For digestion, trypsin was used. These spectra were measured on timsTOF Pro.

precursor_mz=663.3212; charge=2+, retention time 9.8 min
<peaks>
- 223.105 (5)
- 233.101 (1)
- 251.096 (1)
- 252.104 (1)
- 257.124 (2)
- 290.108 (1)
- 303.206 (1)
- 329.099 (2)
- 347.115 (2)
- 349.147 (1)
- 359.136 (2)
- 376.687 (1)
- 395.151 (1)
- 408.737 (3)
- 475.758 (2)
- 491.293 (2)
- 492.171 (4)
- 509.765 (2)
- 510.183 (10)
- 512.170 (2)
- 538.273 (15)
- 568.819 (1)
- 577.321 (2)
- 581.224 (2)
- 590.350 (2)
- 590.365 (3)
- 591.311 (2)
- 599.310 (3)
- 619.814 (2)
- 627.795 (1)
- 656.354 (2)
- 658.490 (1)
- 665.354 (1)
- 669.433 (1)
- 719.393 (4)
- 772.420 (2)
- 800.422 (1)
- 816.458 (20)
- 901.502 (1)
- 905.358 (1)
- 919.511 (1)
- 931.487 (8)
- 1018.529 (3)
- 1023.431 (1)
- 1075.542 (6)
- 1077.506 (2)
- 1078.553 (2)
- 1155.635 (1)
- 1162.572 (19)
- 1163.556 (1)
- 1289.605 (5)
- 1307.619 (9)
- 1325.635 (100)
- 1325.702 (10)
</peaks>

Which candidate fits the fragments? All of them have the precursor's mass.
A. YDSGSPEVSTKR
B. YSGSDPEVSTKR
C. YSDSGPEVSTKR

B = YSGSDPEVSTKR.

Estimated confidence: 99%
What each peak is: 223.11 [a2+], 395.15 [b4+], 408.74 [y7++], 491.29 [y4+], 492.17 [b5-H2O+], 509.77 [y9++], 510.18 [b5+], 538.27 [y10++], 590.37 [y5+], 719.39 [y6+], 816.46 [y7+], 931.49 [y8+], 1018.53 [y9+], 1023.43 [b10+], 1075.54 [y10+], 1162.57 [y11+], 1325.64 [parent+]